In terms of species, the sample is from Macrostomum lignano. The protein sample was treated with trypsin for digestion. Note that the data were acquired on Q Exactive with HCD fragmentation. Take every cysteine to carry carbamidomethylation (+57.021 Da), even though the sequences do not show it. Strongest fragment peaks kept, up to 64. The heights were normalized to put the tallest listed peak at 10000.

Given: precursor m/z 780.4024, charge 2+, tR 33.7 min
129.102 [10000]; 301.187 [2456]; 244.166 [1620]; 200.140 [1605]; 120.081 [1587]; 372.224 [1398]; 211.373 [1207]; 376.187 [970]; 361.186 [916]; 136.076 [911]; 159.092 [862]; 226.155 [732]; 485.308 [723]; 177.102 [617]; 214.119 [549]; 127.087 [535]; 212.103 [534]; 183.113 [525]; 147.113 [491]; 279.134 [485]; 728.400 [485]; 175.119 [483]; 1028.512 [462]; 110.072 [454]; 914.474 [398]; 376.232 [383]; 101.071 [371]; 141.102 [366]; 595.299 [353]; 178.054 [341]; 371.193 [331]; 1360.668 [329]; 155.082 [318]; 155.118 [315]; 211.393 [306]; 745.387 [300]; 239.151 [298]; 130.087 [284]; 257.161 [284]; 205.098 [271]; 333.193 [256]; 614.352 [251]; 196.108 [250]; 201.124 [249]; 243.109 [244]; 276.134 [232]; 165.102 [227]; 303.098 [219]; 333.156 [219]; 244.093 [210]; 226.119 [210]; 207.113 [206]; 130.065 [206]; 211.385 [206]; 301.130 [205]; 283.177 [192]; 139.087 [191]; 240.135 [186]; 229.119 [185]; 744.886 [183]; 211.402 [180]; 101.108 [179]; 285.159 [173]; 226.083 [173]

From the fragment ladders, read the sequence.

Precursor record: m/z 780.4024 | charge 2+ | neutral mass 1558.790 Da.

The y ions, taken from the C-terminus, build up from water plus a proton (19.018):
y1 147.113: +128.095 = K
y2 244.166: +97.053 = P
y3 301.187: +57.021 = G
y4 372.224: +71.037 = A
y5 485.308: +113.084 = L/I
y6 614.352: +129.044 = E
y7 728.400: +114.048 = N
y8 914.474: +186.074 = W
y9 1028.512: +114.038 = N
y? 1360.668: +332.156 = an open gap
From the last y ion to the intact peptide (MH+): 199.13 = a gap that could be A + K

Reading from the N-terminal end, the b series starts at a proton (1.007):
b2 200.140: +199.133 = a gap that could be A + K
b3 257.161: +57.021 = G

Joining the ladders at b 257.161 and y 1028.512: 275.13 = a gap that could be F + Q, or K + M(+15.99)

The steps fix <199.133>G<275.13>NWNELAGPK, where a mass stands for residues that they leave open. L is written for L/I.

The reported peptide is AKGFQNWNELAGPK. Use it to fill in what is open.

Gap 199.133 -> AK (199.132)
Gap 275.13 -> FQ (275.127)
Its calculated mass is 1558.789 Da, and the precursor gives 1558.790.

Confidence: very strong, 99%
Peak annotations: imm Q = 101.07, imm K = 101.11, imm F = 120.08, y1-H2O = 129.10, y1-NH3 = 130.09, y1 = 147.11, imm W = 159.09, b2-NH3 = 183.11, b2 = 200.14, internal AGP = 226.12, y2-H2O = 226.16, b3-H2O = 239.15, b3-NH3 = 240.14, y2 = 244.17, b3 = 257.16, y3-H2O = 283.18, y3 = 301.19, internal GFQ = 333.16, internal KGF = 333.19, internal ELAG = 371.19, y4 = 372.22, y5 = 485.31, y6 = 614.35, y7 = 728.40, y13^2 = 744.89, y13^2 13C = 745.39, y8 = 914.47, y9 = 1028.51, y12 = 1360.67